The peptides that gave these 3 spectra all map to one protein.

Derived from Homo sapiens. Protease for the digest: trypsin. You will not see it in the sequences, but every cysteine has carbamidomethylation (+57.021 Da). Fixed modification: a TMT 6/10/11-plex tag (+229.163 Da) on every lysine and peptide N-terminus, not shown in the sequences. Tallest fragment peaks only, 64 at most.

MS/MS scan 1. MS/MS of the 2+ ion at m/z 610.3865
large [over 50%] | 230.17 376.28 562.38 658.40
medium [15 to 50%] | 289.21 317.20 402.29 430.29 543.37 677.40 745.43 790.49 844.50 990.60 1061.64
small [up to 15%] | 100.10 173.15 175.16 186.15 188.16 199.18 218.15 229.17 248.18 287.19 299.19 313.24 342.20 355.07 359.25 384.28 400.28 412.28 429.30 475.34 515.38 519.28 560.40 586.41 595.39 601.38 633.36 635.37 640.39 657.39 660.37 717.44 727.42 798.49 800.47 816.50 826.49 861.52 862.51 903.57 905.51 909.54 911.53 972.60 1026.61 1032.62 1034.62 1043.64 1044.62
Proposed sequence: SLLDSVK (almost certain, 99%)
What each peak is:
whole tag 230.17
b4 658.40
y3 562.38
y1 376.28
b1 317.20
b2 430.29
b5 745.43
y4 677.40
b3 543.37
y5 790.49
a2 402.29
a1 289.21
b6 844.50
y2 475.34
y6 903.57
a6 816.50
a3 515.38
precursor-18^2 601.38
b6-18 826.49
b5-18 727.42
b2-18 412.28
a5 717.44
b4-18 640.39
int. LLD 342.20
y4-17 660.37
y1-17 359.25

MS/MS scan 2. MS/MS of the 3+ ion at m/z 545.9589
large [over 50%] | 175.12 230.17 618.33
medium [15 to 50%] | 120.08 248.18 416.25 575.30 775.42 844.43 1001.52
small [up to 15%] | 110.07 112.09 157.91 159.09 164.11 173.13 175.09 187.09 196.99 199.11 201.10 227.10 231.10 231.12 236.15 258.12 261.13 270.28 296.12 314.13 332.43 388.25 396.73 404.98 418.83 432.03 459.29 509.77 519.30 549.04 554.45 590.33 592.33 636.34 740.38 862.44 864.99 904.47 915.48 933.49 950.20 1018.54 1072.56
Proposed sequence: WMAPESINFRR (highly likely, 95%)
What each peak is:
b3 618.33
y1 175.12
whole tag 230.17
b1 416.25
y4-17 575.30
b5 844.43
y6-17 775.42
y8-17 1001.52
imm. F 120.08
int. PE 227.10
imm. R-17 112.09
imm. W 159.09
a3 590.33
int. PES-18 296.12
int. PE-28 199.11
y8^2 509.77
int. PES 314.13
y8 1018.54
y6^2 396.73
a2 519.30
y7-17 904.47
a1 388.25
y4 592.33
y9-17 1072.56

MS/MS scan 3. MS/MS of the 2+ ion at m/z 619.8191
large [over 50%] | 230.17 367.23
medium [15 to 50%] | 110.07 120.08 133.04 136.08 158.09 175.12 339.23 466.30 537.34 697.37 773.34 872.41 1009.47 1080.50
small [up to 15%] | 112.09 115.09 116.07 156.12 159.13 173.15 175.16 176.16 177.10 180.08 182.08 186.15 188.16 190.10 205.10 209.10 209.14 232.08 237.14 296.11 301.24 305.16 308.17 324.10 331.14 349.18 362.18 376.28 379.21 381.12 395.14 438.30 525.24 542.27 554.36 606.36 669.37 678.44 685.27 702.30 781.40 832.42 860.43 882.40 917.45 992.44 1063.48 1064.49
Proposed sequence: HVACYGFR (almost certain, 99%)
What each peak is:
whole tag 230.17
b1 367.23
y1 175.12
imm. F 120.08
y7 872.41
b3 537.34
b2 466.30
y6 773.34
imm. H 110.07
b4 697.37
imm. Y 136.08
y1-17 158.09
a1 339.23
imm. C(cam) 133.04
int. GF-28 177.10
y4-17 525.24
b6 917.45
y3-17 362.18
y3 379.21
y2-17 305.16
y4 542.27
int. VAC 331.14
int. CYG 381.12
y5 702.30
int. AC 232.08
a4 669.37
imm. R-17 112.09
a2 438.30
int. CY-28 296.11
b5 860.43
int. GF 205.10
y5-17 685.27
b4^2 349.18
int. CY 324.10
int. ACY 395.14

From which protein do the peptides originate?
Focal adhesion kinase 1 (PTK2, Q05397).

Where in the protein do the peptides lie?
HVACYGFR (79-86), SLLDSVK (210-216), WMAPESINFRR (588-598).

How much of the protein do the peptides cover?
Of the 1052 residues in the protein, the peptides cover 26, or 2%.